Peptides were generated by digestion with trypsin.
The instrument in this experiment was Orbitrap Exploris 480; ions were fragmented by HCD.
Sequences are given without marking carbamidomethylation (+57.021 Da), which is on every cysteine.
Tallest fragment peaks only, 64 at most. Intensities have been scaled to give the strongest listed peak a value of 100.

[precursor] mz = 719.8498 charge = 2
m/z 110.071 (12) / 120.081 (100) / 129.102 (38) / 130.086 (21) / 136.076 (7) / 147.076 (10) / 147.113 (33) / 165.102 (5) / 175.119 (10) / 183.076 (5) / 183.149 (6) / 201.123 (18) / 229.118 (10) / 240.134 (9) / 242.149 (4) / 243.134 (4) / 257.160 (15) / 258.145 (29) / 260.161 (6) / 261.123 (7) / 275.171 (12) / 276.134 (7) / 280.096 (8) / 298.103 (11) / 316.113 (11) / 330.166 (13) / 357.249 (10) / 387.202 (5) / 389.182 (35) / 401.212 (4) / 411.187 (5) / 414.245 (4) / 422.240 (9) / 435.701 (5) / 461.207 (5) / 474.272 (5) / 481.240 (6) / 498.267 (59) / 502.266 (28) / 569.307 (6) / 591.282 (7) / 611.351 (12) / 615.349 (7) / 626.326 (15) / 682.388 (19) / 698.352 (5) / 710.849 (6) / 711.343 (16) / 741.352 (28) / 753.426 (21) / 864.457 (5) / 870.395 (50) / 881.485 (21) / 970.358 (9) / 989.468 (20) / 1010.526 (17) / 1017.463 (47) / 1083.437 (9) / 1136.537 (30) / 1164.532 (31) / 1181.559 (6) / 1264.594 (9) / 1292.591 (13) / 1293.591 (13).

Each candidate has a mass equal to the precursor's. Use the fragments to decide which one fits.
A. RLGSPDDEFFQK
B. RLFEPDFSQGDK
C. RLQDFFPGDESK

A, RLGSPDDEFFQK.

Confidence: 0.99
Annotation: 120.081 [Imm-F]; 870.395 [b8]; 1017.463 [b9]; 129.102 [y1-H2O]; 147.113 [y1]; 1164.532 [b10]; 1136.537 [a10]; 258.145 [y2-NH3]; 741.352 [b7]; 130.086 [y1-NH3]; 989.468 [a9]; 711.343 [prec-NH3^2]; 257.160 [y2-H2O]; 626.326 [b6]; 1293.591 [b11 M+1]; 1292.591 [b11]; 275.171 [y2]; 422.240 [y3]; 1264.594 [y11-H2O]; 276.134 [int. FQ]; 710.849 [prec-H2O^2]; 569.307 [y4]; 698.352 [y5]; 435.701 [b8^2]; 414.245 [b4]